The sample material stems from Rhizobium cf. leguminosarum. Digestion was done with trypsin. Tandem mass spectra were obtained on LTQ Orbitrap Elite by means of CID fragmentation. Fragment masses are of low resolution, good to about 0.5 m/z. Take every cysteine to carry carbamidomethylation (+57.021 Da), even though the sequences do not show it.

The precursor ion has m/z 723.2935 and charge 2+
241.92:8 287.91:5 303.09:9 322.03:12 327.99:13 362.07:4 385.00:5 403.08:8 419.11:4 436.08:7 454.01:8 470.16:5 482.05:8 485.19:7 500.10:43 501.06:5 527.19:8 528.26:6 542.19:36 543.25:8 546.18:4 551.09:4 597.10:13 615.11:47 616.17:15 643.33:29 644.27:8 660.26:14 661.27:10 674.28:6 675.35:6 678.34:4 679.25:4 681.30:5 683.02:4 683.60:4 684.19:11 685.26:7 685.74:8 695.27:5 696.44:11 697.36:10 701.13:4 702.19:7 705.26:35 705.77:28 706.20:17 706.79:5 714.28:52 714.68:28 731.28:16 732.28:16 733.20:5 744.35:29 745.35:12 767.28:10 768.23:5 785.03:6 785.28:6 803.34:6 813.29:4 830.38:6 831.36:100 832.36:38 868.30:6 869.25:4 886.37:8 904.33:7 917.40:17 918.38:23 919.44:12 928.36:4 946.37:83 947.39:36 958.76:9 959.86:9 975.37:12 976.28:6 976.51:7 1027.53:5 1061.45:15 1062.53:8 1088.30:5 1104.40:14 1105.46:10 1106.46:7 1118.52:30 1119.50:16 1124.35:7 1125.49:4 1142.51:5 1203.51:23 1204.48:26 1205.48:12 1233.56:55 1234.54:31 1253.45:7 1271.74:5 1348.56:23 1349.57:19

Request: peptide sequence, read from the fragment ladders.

The precursor's neutral mass is 1444.572 Da, given m/z 723.2935 and charge 2+.

y ladder, starting at 19.018 for water plus a proton, read from the C-terminus:
y2 322.03: +303.01 = a gap (could be F + R, or M(+15.99) + R, in either order)
y3 485.19: +163.16 = Y
y4 542.19: +57.00 = G
y5 643.33: +101.14 = T
y6 744.35: +101.02 = T
y7 831.36: +87.01 = S
y8 946.37: +115.01 = D
y9 1061.45: +115.08 = D
y10 1118.52: +57.07 = G
y11 1233.56: +115.04 = D
y12 1348.56: +115.00 = D
Last y -> MH+ (whole peptide): 97.02 = P

b series read N-terminus first; origin at a proton (1.007):
b(n) 327.99: +326.98 = a gap (residues unknown)
b(n) 385.00: +57.01 = G
b(n) 500.10: +115.10 = D
b(n) 615.11: +115.01 = D
b(n) 702.19: +87.08 = S
b(n) 803.34: +101.15 = T
b(n) 904.33: +100.99 = T
b(n) 1124.35: +220.02 = a gap (could be G + Y, in either order)
Last b ion to whole peptide (MH+, less water): 303.22 = a gap (could be F + R, or M(+15.99) + R, in either order)

That gives PDDGDDSTTGY<303.01>; these steps do not settle the rest.

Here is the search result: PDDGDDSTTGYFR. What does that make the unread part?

Gap 303.01 -> FR (303.170)
Peptide mass: 1444.574 Da (calculated).

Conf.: confident
What each peak is: y2 (322.03), b3 (327.99), b4 (385.00), b5-H2O (482.05), y3 (485.19), b5 (500.10), b5 M+1 (501.06), y4 (542.19), y4 M+1 (543.25), b6-H2O (597.10), b6 (615.11), b6 M+1 (616.17), y5 (643.33), y5 M+1 (644.27), b7-H2O (684.19), b7 (702.19), parent-H2O^2+ (714.28), y6 (744.35), y6 M+1 (745.35), b8-H2O (785.28), b8 (803.34), y7-H2O (813.29), y7 (831.36), y7 M+1 (832.36), b9-H2O (886.37), b9 (904.33), y8-H2O (928.36), y8 (946.37), y8 M+1 (947.39), y9 (1061.45), y9 M+1 (1062.53), y10 (1118.52), y10 M+1 (1119.50), b11 (1124.35), b11 M+1 (1125.49), y11 (1233.56), y11 M+1 (1234.54), b12-H2O (1253.45), y12 (1348.56), y12 M+1 (1349.57)